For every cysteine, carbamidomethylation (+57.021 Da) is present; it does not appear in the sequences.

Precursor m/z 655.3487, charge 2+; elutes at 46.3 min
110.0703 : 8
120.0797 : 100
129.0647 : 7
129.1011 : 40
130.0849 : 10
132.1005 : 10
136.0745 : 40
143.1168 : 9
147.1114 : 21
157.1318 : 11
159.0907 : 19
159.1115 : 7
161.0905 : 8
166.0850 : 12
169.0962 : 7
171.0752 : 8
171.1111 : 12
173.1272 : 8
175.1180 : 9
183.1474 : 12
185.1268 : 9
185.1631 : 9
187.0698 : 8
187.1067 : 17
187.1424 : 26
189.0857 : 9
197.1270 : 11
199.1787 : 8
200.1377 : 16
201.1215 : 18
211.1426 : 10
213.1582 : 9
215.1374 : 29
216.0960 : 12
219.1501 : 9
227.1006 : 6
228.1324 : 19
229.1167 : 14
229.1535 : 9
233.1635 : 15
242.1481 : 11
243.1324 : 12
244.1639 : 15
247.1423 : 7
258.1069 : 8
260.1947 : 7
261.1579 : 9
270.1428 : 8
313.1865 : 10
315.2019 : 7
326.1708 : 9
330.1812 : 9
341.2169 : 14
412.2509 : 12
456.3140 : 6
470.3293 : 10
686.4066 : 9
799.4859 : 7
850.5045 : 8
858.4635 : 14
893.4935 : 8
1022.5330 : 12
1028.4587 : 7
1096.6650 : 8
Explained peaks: y1 = 147.1114, y7 = 893.4935, y8 = 1022.5330, b2 = 189.0857, y1-H2O = 129.1011, y1-NH3 = 130.0849, b2-H2O = 171.0752, b3-H2O = 270.1428, a2 = 161.0905, immonium Y = 136.0745
Candidates, best first:
1. TSVEEIVELYK, 0.80
2. something else, 0.20
Observed mass: 1308.683 Da

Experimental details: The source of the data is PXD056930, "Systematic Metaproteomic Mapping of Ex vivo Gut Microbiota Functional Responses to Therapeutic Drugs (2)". Conditions of this sample: organism: human gut metagenome; material: feces (ex vivo cultured gut microbiota). Enzymatic digestion was performed using trypsin. Mass spectrometer: Orbitrap Exploris 480. Fragmentation method: HCD.